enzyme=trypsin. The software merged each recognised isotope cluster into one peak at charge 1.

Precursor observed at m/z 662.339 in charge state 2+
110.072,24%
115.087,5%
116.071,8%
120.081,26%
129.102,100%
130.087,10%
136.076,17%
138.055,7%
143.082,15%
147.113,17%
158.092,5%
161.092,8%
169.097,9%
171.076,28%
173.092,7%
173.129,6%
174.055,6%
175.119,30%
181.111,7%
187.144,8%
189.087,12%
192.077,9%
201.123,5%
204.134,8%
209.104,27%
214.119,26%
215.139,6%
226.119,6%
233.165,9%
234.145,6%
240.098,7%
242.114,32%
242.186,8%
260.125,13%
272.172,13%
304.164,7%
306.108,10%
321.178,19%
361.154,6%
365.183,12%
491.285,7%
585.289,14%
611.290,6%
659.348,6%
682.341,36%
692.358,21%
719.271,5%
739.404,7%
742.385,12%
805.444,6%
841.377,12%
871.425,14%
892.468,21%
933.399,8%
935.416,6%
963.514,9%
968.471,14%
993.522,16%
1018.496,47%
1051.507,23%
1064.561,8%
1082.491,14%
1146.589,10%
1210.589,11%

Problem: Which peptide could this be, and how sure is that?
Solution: STAATSLSNGISSK, 0.99

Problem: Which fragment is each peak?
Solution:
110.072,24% none
115.087,5% none
116.071,8% none
120.081,26% none
129.102,100% y1-H2O
130.087,10% y1-NH3
136.076,17% none
138.055,7% none
143.082,15% none
147.113,17% y1
158.092,5% none
161.092,8% a2
169.097,9% none
171.076,28% b2-H2O
173.092,7% none
173.129,6% none
174.055,6% none
175.119,30% none
181.111,7% none
187.144,8% none
189.087,12% b2
192.077,9% none
201.123,5% none
204.134,8% none
209.104,27% none
214.119,26% none
215.139,6% none
226.119,6% none
233.165,9% none
234.145,6% y2
240.098,7% none
242.114,32% b3-H2O
242.186,8% none
260.125,13% b3
272.172,13% none
304.164,7% none
306.108,10% none
321.178,19% y3
361.154,6% none
365.183,12% none
491.285,7% y5
585.289,14% none
611.290,6% none
659.348,6% none
682.341,36% none
692.358,21% y7
719.271,5% none
739.404,7% none
742.385,12% none
805.444,6% y8
841.377,12% none
871.425,14% none
892.468,21% y9
933.399,8% none
935.416,6% none
963.514,9% none
968.471,14% none
993.522,16% y10
1018.496,47% none
1051.507,23% none
1064.561,8% y11
1082.491,14% none
1146.589,10% none
1210.589,11% none

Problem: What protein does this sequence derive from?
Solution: Deoxyribodipyrimidine photo-lyase (LOC118282024, A0A9R0ETD8, Spodoptera frugiperda), residues 63 to 76.

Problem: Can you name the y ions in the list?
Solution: y1, y2, y3, y5, y7, y8, y9, y10 and y11.

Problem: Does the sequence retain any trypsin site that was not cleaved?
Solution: No missed cleavages.